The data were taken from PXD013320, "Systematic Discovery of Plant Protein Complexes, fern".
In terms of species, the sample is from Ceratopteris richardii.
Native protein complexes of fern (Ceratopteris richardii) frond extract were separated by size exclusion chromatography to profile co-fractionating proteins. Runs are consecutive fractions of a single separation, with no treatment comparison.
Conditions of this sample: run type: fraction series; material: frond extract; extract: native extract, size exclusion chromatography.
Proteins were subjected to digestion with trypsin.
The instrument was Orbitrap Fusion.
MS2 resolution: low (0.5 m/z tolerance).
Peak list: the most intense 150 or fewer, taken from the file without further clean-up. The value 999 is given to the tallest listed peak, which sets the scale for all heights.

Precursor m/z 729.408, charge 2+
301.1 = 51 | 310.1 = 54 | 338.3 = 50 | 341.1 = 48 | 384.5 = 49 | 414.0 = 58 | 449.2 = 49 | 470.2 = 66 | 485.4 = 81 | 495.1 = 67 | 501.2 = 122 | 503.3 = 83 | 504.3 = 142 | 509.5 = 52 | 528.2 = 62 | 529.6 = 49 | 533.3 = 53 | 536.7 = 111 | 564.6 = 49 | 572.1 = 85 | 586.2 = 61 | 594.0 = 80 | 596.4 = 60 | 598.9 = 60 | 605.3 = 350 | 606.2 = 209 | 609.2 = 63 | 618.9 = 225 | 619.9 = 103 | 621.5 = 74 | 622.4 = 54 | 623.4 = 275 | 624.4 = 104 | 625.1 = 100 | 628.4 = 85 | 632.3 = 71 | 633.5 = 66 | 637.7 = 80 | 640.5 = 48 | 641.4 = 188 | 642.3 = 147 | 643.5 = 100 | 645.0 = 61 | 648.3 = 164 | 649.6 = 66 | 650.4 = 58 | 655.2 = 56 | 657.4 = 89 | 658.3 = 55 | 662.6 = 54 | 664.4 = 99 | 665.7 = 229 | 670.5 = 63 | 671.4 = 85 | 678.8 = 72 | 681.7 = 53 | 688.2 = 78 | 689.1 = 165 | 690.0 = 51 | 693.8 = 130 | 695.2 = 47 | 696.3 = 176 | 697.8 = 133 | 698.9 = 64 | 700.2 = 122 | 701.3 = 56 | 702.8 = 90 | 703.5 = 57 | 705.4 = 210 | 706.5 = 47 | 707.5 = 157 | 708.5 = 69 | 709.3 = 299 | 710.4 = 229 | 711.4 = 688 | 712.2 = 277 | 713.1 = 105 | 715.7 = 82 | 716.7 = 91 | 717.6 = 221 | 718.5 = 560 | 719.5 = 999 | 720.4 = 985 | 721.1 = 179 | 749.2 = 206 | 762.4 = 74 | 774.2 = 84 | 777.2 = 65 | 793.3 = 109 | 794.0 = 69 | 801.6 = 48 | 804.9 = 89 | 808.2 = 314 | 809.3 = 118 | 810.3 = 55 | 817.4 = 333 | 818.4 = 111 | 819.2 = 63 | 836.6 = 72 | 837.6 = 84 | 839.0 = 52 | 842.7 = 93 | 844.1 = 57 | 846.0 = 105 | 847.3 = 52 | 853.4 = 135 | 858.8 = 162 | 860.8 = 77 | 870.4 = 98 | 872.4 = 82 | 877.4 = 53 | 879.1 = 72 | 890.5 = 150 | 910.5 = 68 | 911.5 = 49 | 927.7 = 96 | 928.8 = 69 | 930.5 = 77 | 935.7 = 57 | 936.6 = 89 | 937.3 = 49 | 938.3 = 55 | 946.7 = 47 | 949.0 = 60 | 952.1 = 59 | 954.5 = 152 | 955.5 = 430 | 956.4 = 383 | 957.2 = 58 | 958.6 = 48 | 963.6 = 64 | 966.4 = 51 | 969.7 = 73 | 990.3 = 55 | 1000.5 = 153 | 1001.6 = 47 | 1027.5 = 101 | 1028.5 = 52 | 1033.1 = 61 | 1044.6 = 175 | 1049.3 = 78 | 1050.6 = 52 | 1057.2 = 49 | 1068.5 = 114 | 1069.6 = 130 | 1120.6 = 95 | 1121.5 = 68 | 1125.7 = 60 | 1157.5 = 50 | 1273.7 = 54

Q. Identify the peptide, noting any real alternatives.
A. ATQLNIVLTNGSAR
Probability correct: 0.99
Other possibilities: nothing close

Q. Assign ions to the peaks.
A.
ion	m/z
b3	301.1
y5	504.3
b5	528.2
y6	605.3
b6-H2O	623.4
b6	641.4
y7	718.5
y8	817.4
y8 M+1	818.4
b8-NH3	836.6
b8	853.4
y9	930.5
b9-H2O	936.6
y10	1044.6
b10-H2O	1050.6
b10	1068.5
b11	1125.7

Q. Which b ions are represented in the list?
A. b3, b5, b6, b8, b10 and b11.

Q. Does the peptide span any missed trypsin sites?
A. None.

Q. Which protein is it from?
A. 60S ribosomal protein L32 (KP509_22G081000, A0A8T2S9R1), residues 113 to 126.